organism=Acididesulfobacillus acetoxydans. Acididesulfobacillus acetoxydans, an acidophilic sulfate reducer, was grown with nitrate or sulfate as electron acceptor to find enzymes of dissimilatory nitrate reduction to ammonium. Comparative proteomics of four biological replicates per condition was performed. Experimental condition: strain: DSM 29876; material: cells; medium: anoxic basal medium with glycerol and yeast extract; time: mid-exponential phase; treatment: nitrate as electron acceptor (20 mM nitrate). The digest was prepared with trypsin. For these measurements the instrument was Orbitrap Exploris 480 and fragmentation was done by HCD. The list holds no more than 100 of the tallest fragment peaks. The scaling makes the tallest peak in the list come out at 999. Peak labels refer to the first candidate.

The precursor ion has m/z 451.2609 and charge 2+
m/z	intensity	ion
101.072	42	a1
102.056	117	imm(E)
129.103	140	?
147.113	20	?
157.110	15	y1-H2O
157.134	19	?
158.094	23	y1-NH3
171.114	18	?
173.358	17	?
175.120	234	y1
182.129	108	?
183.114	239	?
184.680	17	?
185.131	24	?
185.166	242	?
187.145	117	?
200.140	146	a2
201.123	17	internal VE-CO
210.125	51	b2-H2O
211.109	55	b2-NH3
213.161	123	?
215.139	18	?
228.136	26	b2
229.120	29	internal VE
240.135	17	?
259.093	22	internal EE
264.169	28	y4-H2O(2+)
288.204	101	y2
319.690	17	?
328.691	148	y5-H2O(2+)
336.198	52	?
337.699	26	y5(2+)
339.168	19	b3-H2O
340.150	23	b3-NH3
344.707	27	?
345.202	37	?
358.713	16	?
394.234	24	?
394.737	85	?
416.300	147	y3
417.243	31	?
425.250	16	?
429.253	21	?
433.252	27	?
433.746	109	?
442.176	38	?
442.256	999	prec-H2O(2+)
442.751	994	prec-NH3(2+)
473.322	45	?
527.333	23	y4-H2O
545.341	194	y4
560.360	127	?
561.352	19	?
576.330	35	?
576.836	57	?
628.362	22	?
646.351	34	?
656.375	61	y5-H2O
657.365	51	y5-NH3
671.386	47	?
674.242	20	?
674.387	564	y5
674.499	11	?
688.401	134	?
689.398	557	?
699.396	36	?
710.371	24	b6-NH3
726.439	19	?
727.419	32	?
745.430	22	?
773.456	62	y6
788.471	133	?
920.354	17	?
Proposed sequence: QVEEKIR [99%]
Modified residues: none; Calculated monoisotopic mass: 900.5029 Da; Intensity explained: 59%; From protein: MarR-type HTH domain protein (DEACI_0139, A0A8S0VVH8); Measured neutral mass: 900.507 Da; Stretches of unproven order: none